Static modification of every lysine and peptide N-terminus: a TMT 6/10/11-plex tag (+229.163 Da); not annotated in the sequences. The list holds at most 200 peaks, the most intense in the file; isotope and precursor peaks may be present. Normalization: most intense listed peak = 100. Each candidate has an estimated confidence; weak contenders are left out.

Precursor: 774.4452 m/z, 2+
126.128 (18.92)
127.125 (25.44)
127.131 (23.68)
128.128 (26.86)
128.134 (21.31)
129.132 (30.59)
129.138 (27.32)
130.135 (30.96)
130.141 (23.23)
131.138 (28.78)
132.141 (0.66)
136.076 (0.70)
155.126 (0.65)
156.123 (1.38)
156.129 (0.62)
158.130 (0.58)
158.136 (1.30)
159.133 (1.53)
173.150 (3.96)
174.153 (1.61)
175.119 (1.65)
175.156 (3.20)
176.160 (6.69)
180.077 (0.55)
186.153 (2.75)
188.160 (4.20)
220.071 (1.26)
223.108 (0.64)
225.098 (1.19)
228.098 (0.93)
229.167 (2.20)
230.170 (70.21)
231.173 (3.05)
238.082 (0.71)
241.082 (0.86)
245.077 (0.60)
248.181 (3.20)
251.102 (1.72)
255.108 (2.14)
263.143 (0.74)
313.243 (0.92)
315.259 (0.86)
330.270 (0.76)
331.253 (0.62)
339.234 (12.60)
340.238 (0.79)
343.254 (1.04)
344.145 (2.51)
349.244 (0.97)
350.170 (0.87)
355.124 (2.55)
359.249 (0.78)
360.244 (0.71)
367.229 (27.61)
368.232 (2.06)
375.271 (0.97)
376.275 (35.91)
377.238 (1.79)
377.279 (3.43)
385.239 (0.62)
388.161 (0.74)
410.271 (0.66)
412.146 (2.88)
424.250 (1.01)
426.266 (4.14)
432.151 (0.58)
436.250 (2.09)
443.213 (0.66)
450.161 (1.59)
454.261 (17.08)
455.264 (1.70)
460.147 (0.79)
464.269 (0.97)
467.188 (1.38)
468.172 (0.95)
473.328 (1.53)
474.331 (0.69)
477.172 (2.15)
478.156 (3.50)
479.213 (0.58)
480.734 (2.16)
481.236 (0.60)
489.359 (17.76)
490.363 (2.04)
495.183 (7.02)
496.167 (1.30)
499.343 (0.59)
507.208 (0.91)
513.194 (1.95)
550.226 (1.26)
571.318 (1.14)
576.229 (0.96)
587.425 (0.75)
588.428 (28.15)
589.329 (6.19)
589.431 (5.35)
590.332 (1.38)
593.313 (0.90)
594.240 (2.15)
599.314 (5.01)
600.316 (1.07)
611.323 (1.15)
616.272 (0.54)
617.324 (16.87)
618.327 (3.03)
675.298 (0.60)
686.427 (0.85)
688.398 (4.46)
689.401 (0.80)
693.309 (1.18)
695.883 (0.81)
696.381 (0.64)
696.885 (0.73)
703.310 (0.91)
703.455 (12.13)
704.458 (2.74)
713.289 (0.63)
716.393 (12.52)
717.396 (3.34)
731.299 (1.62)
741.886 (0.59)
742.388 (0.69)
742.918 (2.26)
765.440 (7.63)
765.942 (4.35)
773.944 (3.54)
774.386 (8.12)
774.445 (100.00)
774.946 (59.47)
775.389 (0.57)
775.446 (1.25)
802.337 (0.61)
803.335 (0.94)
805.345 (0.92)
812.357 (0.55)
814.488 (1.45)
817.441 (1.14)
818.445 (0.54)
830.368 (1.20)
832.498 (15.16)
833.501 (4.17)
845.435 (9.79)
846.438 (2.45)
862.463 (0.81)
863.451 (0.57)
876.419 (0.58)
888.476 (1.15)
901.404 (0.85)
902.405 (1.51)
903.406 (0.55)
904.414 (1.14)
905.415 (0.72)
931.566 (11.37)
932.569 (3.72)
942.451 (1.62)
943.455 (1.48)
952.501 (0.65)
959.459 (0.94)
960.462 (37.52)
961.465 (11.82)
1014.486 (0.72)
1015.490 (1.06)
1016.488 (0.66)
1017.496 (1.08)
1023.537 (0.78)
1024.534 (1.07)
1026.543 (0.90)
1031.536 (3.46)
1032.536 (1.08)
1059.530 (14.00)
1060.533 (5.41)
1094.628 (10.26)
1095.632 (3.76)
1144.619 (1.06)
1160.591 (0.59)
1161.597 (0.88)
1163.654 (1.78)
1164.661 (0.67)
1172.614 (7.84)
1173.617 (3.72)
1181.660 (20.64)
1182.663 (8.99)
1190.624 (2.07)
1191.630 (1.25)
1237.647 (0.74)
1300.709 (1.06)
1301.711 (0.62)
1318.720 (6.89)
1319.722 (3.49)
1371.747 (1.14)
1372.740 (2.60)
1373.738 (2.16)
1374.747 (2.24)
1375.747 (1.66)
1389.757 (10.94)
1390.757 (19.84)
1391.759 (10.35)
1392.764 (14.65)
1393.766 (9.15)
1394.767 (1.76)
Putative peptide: HSYVEDVIK, probability 0.99
Monoisotopic mass: 1546.8761 Da; Mass error: -0.2 ppm; Bonds covered: 8 of 8; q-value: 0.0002; Residues whose order the peaks leave open: none
Fragment assignments:
774.445,p^2
230.170,tag ion
774.946,p^2 iso1
960.462,b6
376.275,y1
130.135,reporter ion
129.132,reporter ion
131.138,reporter ion
588.428,y3
367.229,b1
129.138,reporter ion
128.128,reporter ion
127.125,reporter ion
127.131,reporter ion
130.141,reporter ion
128.134,reporter ion
1181.660,y8
126.128,reporter ion
489.359,y2
454.261,b2
617.324,b3
832.498,y5
1059.530,b7
339.234,a1
716.393,b4
703.455,y4
961.465,b6 iso1
931.566,y6
1094.628,y7
845.435,b5
1182.663,y8 iso1
1172.614,b8
765.440,p-18^2
589.329,a3
1060.533,b7 iso1
589.431,y3 iso1
599.314,b3-18
688.398,a4
765.942,p-18^2 iso1
833.501,y5 iso1
426.266,a2
1095.632,y7 iso1
932.569,y6 iso1
1173.617,b8 iso1
1031.536,a7
377.279,y1 iso1
717.396,b4 iso1
231.173,tag ion iso1
618.327,b3 iso1
704.458,y4 iso1
344.145,int. VED
846.438,b5 iso1
480.734,b6^2
436.250,b2-18
368.232,b1 iso1
490.363,y2 iso1
1163.654,y8-18
251.102,int. SY
455.264,b2 iso1
942.451,b6-18
943.455,b6-18 iso1
814.488,y5-18
590.332,a3 iso1
775.446,p^2 iso2
817.441,a5
1032.536,a7 iso1
600.316,b3-18 iso1
1144.619,a8
507.208,int. YVED
350.170,int. SYV
686.427,y4-17
689.401,a4 iso1
340.238,a1 iso1
359.249,y1-17
136.076,imm Y
1164.661,y8-18 iso1
443.213,int. VEDV
132.141,reporter ion iso1
223.108,int. SY-28
481.236,b6^2 iso1
245.077,int. ED
479.213,int. SYVE
818.445,a5 iso1

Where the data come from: The sample derives from Drosophila melanogaster. The sample: run type: fraction series; strain: w1118; material: thorax (skeletal muscle), male; mixed conditions: age 1 week and 8 weeks; fraction: 12. Cleaved with trypsin. Instrument: Orbitrap Fusion (fragmentation by HCD).